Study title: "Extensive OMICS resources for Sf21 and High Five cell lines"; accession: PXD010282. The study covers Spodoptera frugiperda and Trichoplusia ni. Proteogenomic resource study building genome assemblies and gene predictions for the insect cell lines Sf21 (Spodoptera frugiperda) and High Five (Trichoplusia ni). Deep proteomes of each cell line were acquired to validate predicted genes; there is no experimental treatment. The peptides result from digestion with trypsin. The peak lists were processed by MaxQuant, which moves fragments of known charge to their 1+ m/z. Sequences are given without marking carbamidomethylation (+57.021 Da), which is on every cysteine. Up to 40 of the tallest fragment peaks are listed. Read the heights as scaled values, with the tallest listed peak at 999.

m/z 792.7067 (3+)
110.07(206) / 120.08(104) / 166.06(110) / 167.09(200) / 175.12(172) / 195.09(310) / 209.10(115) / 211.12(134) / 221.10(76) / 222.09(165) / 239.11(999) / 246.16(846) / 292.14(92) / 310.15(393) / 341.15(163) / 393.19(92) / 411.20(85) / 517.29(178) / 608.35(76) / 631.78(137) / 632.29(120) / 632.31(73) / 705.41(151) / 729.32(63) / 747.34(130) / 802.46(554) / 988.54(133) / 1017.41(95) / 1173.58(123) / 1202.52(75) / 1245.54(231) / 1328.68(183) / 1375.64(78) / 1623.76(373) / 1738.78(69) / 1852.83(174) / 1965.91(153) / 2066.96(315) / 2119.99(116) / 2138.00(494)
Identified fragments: y1 = 175.12; y2 = 246.16; y4 = 517.29; y5 = 632.31; y6 = 747.34; y11++ = 631.78; y12 = 1375.64; y14 = 1623.76; y15 = 1738.78; y16 = 1852.83; y17 = 1965.91; y18 = 2066.96; y19 = 2138.00; b2 = 239.11; b3 = 310.15; b4 = 411.20; y11-NH3 = 1245.54; y19-H2O = 2119.99; b2-H2O = 221.10; b3-H2O = 292.14; b4-H2O = 393.19; a2 = 211.12; HA internal = 209.10; Imm-H = 110.07; Imm-F = 120.08
Proposed sequence: THATLNDTFLPTTTDDDRDAR
Assignment confidence: almost certain
Mods: none | Monoisotopic mass: 2375.0989 Da | Precursor error: -0.3 ppm | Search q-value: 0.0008 | Neutral mass: 2375.098 Da